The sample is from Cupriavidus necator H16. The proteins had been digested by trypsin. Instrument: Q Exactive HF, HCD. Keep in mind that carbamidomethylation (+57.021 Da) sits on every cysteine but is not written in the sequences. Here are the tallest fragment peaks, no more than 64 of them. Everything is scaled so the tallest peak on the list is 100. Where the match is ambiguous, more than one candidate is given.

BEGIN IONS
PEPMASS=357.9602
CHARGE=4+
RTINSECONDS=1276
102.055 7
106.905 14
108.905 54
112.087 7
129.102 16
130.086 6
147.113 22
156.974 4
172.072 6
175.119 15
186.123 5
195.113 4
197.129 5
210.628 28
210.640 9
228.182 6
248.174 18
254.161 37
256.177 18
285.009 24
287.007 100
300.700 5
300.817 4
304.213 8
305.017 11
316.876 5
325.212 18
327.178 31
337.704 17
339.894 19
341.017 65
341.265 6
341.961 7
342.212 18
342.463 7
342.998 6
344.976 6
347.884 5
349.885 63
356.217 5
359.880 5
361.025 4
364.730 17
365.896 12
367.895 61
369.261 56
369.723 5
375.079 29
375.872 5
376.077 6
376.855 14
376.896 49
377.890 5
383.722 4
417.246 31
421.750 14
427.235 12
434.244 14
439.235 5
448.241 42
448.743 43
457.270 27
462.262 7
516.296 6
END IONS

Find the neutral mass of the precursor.
The neutral mass is 1427.812 Da, from (m/z − 1.00728) × 4.

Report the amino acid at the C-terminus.
The residue is arginine (R).

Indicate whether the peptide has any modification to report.
Yes. Modification list: oxidation on M4.

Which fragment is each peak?
- y1 +R, 175.119
- y3(3+) +GR, 130.086
- y5(2+) +LV, 300.700
- y6(2+) +Q, 364.730
- y7(2+) +N, 421.750
- y8(2+) +A, 457.270
- b2 +RV, 256.177
- b3 +L, 369.261
- b4 +M(ox), 516.296
- y6-NH3(2+), 356.217
- a2, 228.182
- a3, 341.265
- precursor-CH4SO(4+), 341.961
- immonium R-NH3, 112.087

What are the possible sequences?
RVLM(ox)ANQLVGRR (99%)

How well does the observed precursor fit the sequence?
m/z calculated: 357.9609. Resulting error: -1.8 ppm.

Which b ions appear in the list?
b2, b3 and b4.

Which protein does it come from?
Amino acid aldolase or racemase (H16_B1211, Q0K1X3), residues 114 to 125.

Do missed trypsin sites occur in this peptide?
No cut occurred after R1 and R11, so the count is 2.